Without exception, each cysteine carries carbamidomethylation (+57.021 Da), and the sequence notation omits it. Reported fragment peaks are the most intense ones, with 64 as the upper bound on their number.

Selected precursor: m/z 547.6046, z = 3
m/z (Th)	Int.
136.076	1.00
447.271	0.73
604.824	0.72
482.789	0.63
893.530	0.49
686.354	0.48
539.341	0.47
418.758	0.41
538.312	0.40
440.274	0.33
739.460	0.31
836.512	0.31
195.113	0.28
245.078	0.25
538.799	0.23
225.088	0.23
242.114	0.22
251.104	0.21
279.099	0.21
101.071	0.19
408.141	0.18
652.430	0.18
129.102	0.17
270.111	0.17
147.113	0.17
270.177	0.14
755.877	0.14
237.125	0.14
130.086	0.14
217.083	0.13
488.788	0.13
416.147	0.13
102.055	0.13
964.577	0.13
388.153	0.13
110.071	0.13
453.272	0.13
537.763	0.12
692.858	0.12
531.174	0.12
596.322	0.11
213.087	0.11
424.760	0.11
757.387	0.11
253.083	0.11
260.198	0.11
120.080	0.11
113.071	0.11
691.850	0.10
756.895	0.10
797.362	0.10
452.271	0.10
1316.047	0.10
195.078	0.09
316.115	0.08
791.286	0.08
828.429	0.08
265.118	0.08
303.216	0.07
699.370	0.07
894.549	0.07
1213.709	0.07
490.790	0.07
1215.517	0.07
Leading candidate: (carb)-PEYDEAGPSIVHRK, high, 99%
PTMs: carbamylation on the N-terminus
Elemental formula: C71H109N21O24
Calculated monoisotopic mass: 1639.7954 Da
Explained intensity: 71%
Bond coverage: 11 of 13
From protein: Actin, gamma-enteric smooth muscle (ACTG2, P63267)
Location: 361-374
Species: Homo sapiens
Neutral mass: 1639.792 Da
Stretches of unproven order: P1-E2, D4-E5
Peak assignments:
imm Y 136.076
y8(2+) 447.271
y11(2+) 604.824
y9(2+) 482.789
y8 893.530
y12(2+) 686.354
y4 539.341
y7(2+) 418.758
y10-18(2+) 538.312
y3 440.274
y6 739.460
y7 836.512
internal DE 245.078
y10-17(2+) 538.799
a2 242.114
internal YD-28 251.104
internal YD 279.099
internal EYD 408.141
y5 652.430
y1-18 129.102
b2 270.111
y1 147.113
y4(2+) 270.177
y1-17 130.086
internal DE-28 217.083
imm E 102.055
y9 964.577
imm H 110.071
a1 113.071
internal DEA 316.115
y2 303.216

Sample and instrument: Taxon: Homo sapiens. The peptides result from digestion with trypsin. Acquired with HCD fragmentation.